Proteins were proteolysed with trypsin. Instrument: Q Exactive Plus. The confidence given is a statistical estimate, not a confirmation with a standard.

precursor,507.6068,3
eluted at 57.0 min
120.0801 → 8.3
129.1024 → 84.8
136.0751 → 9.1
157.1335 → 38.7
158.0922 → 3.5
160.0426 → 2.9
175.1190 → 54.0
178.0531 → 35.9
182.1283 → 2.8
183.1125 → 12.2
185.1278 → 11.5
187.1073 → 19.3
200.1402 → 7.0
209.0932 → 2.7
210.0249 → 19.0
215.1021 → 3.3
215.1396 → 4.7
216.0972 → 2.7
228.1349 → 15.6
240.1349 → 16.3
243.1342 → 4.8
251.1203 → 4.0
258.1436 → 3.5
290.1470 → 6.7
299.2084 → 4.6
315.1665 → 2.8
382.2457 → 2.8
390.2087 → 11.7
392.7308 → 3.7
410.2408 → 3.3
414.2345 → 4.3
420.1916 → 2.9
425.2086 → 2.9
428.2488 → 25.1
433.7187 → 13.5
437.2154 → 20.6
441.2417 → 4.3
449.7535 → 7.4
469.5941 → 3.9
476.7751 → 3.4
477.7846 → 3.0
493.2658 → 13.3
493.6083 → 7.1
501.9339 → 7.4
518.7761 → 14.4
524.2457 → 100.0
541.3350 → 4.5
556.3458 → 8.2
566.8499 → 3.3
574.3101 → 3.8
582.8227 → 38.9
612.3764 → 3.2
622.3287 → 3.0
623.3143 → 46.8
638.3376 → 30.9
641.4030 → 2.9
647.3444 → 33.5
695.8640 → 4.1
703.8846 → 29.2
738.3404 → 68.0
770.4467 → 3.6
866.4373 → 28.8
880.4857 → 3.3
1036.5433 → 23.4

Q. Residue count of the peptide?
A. Number of residues: 13.

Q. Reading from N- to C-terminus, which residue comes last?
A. It is arginine (R).

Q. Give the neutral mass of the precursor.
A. 1519.799 Da, where the mass equals 3 times (m/z − 1.00728).

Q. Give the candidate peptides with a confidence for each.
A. [+43.0058]-ALEKGIKDVSFDR (0.85)

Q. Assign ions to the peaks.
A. 120.0801 [F immonium], 158.0922 [y1-17], 175.1190 [y1], 187.1073 [VS internal], 200.1402 [a2], 215.1021 [DV internal], 215.1396 [LE-28 internal], 228.1349 [b2], 240.1349 [EK-18 internal], 243.1342 [LE internal], 258.1436 [EK internal], 290.1470 [y2], 299.2084 [KGI internal], 315.1665 [EKG internal], 414.2345 [GIKD internal], 420.1916 [y3-17], 425.2086 [y7-17^2], 428.2488 [LEKG internal], 433.7187 [y7^2], 437.2154 [y3], 441.2417 [b8-17^2], 449.7535 [b8^2], 469.5941 [y12^3], 501.9339 [precursor-17^3], 518.7761 [y9^2], 524.2457 [y4], 574.3101 [y10-17^2], 582.8227 [y10^2], 623.3143 [y5], 638.3376 [y11-18^2], 647.3444 [y11^2], 703.8846 [y12^2], 738.3404 [y6], 866.4373 [y7], 880.4857 [b8-18], 1036.5433 [y9]